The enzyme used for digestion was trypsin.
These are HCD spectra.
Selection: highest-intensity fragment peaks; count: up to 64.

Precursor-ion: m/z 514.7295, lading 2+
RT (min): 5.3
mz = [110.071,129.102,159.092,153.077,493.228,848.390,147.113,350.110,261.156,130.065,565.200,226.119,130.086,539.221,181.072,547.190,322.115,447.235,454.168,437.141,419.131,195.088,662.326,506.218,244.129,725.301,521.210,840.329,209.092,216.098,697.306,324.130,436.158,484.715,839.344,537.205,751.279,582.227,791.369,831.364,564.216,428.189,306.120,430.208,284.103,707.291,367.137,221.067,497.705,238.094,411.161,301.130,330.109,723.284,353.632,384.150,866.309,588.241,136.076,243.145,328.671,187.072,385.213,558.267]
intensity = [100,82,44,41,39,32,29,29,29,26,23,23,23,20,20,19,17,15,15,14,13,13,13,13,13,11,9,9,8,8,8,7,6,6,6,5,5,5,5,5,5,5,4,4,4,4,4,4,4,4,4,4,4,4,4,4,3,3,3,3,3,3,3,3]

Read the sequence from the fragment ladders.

The precursor ion (m/z 514.7295, charge 2+) has a neutral mass of 1027.444 Da.

y series from the C-terminal end, starting value H2O + H+ (19.018):
y1 147.113: +128.095 = K
y2 261.156: +114.043 = N
y3 447.235: +186.079 = W
y5 662.326: +215.091 = a gap consistent with N + T, or Q + S
y6 791.369: +129.043 = E
y7 848.390: +57.021 = G
Subtract the last y ion from the whole peptide (MH+): 180.06 = H with the terminal +43.01

b series, N-terminal residue first, counted from a proton (1.007):
b1 181.072: +180.065 = H with the terminal +43.01
b2 238.094: +57.022 = G
b3 367.137: +129.043 = E
b4 454.168: +87.031 = S
b5 582.227: +128.059 = Q
Subtract the last b ion from the whole peptide (MH+, less water): 428.21 = an unassigned stretch

We match the spectrum to [+43.0058]-HGESQWNK, calculated mass 1027.447 Da.

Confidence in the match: 90%
Ion assignments:
- y1, 147.113
- y2, 261.156
- y3, 447.235
- y5, 662.326
- y6, 791.369
- y7, 848.390
- b1, 181.072
- b2, 238.094
- b3, 367.137
- b4, 454.168
- b5, 582.227
- y1-H2O, 129.102
- y1-NH3, 130.086
- y2-H2O, 243.145
- y2-NH3, 244.129
- y3-NH3, 430.208
- y4-NH3, 558.267
- y7-NH3, 831.364
- b4-H2O, 436.158
- b5-H2O, 564.216
- b5-NH3, 565.200
- b6-NH3, 751.279
- a1, 153.077
- prec-NH3^2, 506.218
- internal-GE, 187.072
- internal-SQ, 216.098
- internal-WN, 301.130
- Imm-H, 110.071
- Imm-W, 159.092